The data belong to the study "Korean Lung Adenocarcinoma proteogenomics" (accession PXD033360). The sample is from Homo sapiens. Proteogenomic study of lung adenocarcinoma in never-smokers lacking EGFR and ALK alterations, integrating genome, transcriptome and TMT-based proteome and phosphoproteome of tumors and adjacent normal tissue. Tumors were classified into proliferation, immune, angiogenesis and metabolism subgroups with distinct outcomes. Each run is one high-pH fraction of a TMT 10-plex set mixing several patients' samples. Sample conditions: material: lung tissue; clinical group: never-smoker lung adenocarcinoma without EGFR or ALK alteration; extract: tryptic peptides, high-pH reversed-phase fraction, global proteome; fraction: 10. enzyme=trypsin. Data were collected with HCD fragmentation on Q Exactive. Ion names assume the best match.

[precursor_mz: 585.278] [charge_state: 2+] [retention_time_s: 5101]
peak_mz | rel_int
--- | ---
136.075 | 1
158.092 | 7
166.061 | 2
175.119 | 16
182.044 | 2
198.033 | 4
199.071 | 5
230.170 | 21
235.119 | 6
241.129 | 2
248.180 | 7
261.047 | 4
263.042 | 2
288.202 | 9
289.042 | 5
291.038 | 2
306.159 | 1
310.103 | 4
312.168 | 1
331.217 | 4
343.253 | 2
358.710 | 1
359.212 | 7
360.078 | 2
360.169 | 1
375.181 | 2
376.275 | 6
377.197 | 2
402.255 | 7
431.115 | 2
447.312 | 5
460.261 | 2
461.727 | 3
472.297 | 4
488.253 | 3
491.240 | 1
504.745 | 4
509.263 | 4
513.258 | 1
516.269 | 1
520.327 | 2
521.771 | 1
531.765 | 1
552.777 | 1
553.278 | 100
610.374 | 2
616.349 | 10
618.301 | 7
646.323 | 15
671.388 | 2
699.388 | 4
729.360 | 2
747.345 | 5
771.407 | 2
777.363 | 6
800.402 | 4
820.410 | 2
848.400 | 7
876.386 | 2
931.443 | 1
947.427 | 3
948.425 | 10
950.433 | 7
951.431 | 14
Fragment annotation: 553.278 -> p-CH4SO++, 230.170 -> tag ion, 175.119 -> y1+, 646.323 -> b4+, 158.092 -> y1-NH3+, 359.212 -> b1+, 618.301 -> y6-CH4SO+, 747.345 -> y7-CH4SO+, 331.217 -> a1+, 800.402 -> b6-CH4SO+, 488.253 -> b2+, 729.360 -> b5-CH4SO+, 377.197 -> y3+, 460.261 -> a2+, 931.443 -> b7-CH4SO+, 306.159 -> y2+, 360.169 -> y3-NH3+
Candidate: (+229.16)-EETGM(+15.99)AMR
Assignment confidence: fair
Competing matches: (+229.16)-EETGMAM(+15.99)R - speculative
Positional isomers that this scan does not fully resolve.
Source protein: Protein-glutamine gamma-glutamyltransferase 2 (TGM2, P21980) | Organism: Homo sapiens | Measured neutral mass: 1168.541 Da